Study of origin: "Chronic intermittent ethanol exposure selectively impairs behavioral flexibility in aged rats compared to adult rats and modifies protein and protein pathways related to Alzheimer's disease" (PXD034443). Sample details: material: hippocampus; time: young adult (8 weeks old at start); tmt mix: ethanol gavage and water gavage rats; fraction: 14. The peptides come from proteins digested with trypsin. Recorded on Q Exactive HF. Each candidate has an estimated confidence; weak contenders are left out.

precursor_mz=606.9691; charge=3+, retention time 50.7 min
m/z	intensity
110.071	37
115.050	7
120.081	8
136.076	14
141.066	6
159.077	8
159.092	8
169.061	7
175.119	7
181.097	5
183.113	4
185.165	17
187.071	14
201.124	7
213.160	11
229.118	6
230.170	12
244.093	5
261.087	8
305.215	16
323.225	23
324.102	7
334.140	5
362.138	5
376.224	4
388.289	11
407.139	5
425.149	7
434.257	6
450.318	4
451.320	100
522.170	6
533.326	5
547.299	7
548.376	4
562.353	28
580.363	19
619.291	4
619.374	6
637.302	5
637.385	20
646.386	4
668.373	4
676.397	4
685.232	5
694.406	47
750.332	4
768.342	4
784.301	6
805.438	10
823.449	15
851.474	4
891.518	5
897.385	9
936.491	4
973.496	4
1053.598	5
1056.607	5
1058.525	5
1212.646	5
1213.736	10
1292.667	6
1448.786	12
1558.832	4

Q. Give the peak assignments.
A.
- 451.320: y(1) +K[+304.2071]
- 580.363: y(2) +E
- 637.385: y(3) +G
- 694.406: y(4) +G
- 823.449: y(5) +E
- 213.160: b(2) +IV
- 376.224: b(3) +Y
- 637.302: b(5) +C[+57.0215]T
- 768.342: b(6) +M
- 897.385: b(7) +E
- 562.353: y(2)-H2O
- 619.374: y(3)-H2O
- 676.397: y(4)-H2O
- 805.438: y(5)-H2O
- 619.291: b(5)-H2O
- 750.332: b(6)-H2O
- 185.165: a(2)
- 115.050: GG internal
- 159.077: EG-CO internal
- 169.061: EG-H2O internal
- 187.071: EG internal
- 201.124: EV-CO internal
- 229.118: EV internal
- 244.093: EGG internal
- 324.102: YC[+57.0215] internal
- 362.138: TME internal
- 407.139: YC[+57.0215]T-H2O internal
- 425.149: YC[+57.0215]T internal
- 522.170: C[+57.0215]TME internal
- 136.076: imm(Y)
- 305.215: tag ion

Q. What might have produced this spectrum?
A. IVYC[+57.0215]TMEVEGGEK[+304.2071]
Probability correct: 99%

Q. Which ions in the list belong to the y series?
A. y1, y2, y3, y4 and y5.